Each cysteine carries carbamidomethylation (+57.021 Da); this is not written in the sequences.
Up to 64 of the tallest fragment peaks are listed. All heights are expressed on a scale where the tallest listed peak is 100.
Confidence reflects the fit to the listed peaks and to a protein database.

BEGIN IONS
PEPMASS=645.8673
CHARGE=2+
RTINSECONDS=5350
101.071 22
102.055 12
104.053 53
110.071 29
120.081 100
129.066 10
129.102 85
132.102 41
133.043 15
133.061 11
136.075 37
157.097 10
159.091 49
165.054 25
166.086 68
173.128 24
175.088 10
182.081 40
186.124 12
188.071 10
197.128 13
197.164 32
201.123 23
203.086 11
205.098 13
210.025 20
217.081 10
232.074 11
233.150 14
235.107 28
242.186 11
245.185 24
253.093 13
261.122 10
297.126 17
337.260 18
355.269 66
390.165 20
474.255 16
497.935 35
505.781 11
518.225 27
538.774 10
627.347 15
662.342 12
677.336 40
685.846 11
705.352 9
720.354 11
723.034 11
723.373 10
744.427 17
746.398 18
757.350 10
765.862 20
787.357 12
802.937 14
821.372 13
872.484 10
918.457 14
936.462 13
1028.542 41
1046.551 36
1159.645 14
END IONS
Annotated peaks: {"y1": 132.102, "y2": 245.185, "y8": 936.462, "b2": 242.186, "b3": 355.269, "b6": 744.427, "b7": 872.484, "b9": 1046.551, "y8-H2O": 918.457, "b3-H2O": 337.260, "b9-H2O": 1028.542, "internal PYE": 390.165, "internal PYEQ": 518.225, "Q immonium": 101.071, "E immonium": 102.055, "Y immonium": 136.075}
ID: KLLPYEQSSLL
P(correct): 0.99
Runners-up: none found
PTMs: none
Formula: C60H99N13O18
Calculated monoisotopic mass: 1289.7231 Da
Mass error: -2.4 ppm
Share of listed intensity explained: 28%
Bonds covered: 6 of 10
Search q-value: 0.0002
Protein's organism: Homo sapiens

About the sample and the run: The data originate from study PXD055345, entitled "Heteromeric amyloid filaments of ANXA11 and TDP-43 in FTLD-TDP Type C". Sample: Homo sapiens. Experimental condition: material: prefrontal cortex, sarkosyl-insoluble filament extract; clinical group: FTLD-TDP type C; extract: sarkosyl-insoluble, chymotrypsin digest; fraction: 1. Proteins were digested with chymotrypsin. For these measurements the instrument was Q Exactive Plus and fragmentation was done by HCD.